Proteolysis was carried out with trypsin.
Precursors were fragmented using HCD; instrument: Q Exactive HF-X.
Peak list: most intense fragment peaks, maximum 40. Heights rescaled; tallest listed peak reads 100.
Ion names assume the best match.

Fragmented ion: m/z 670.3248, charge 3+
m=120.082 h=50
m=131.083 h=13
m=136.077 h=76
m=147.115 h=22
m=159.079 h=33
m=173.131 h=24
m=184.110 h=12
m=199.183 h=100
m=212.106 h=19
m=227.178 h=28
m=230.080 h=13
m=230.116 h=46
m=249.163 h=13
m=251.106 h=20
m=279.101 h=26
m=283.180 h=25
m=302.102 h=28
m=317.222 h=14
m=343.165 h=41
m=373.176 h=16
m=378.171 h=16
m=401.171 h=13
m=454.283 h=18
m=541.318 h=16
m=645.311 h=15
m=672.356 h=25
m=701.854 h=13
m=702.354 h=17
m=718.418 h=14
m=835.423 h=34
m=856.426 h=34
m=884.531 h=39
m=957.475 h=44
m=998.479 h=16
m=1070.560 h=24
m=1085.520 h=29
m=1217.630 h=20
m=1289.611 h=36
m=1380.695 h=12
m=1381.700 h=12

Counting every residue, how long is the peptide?
The peptide has 18 residues.

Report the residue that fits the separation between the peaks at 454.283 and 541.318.
The difference is 87.035, which corresponds to serine (S), residue mass 87.032.

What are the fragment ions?
y1 +K (147.115); y3 +AV (317.222); y4 +H (454.283); y5 +S (541.318); y6 +M (672.356); y7 +Y (835.423); y8 +Y (998.479); y9 +S (1085.520); y11 +GF (1289.611); y11^2+ (645.311); y12^2+ +I (701.854); b3 +AGT (230.116); b3-18 (212.106); b7-18 (702.354); internal-GT-28 (131.083); internal-GT (159.079); internal-SY (251.106); internal-DY (279.101); internal-GTVD (373.176); internal-VDY (378.171); F immonium (120.082); Y immonium (136.077)

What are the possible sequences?
AGTVDYIGFSYYMSHAVK
How sure: 90%

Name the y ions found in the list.
y1, y3, y4, y5, y6, y7, y8, y9, y11 and y12.

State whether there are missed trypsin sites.
Zero missed sites.

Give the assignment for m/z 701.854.
That's y12^2+ at m/z 701.854, in other words the last 12 residues (IGFSYYMSHAVK), charge 2+.